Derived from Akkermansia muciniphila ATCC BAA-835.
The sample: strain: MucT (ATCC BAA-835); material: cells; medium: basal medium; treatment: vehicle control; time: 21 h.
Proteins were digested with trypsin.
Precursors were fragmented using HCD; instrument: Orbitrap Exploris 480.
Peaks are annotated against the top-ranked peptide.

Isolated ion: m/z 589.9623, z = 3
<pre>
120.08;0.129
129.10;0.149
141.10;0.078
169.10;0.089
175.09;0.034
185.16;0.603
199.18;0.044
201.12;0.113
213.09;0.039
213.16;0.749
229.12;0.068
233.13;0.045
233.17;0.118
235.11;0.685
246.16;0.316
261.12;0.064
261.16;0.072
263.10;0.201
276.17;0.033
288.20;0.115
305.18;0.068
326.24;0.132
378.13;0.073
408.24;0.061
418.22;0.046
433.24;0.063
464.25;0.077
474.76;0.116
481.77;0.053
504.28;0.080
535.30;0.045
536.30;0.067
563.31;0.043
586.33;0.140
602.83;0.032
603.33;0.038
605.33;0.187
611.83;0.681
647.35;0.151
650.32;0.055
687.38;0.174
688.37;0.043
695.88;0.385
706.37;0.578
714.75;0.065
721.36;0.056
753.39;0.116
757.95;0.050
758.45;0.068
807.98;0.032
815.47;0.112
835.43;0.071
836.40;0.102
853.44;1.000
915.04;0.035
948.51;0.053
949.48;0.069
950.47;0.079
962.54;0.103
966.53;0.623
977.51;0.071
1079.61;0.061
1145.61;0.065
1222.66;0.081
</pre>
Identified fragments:
immonium F: 120.08
a2: 235.11
y2: 246.16
b2: 263.10
b3: 378.13
y12³⁺: 464.25
y8²⁺: 481.77
y9²⁺: 563.31
y5: 586.33
y10-H2O²⁺: 602.83
y10-H2O²⁺ 13C: 603.33
y10²⁺: 611.83
y11²⁺: 647.35
y6: 687.38
y12²⁺: 695.88
y13²⁺: 753.39
y7: 815.47
y8: 962.54
y10: 1222.66
Candidates:
  DFDPAPYFKTPKDAR, probability 99%
Modifications: none
Elemental formula: C82H118N20O24
Theoretical neutral mass: 1766.8628 Da
Mass error: +1.3 ppm
Explained intensity: 36%
Backbone bonds with an ion: 10 of 14
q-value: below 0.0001
Protein match: 3-oxoacyl-[acyl-carrier-protein] synthase 2 (Amuc_1327, B2UKM8)
Residues: 56-70
Species: Akkermansia muciniphila
Measured neutral mass: 1766.865 Da
Residues whose order the peaks leave open: D1-F2, P11-D13, A14-R15
Apparently also in the isolation window: VLIFTTAQSAK/2 at m/z 589.84, with b2 213.16, y3 305.18, b3 326.24, y4 433.24, y5 504.28, y6 605.33, y7 706.37, y8 853.44, y9 966.53, y10 1079.61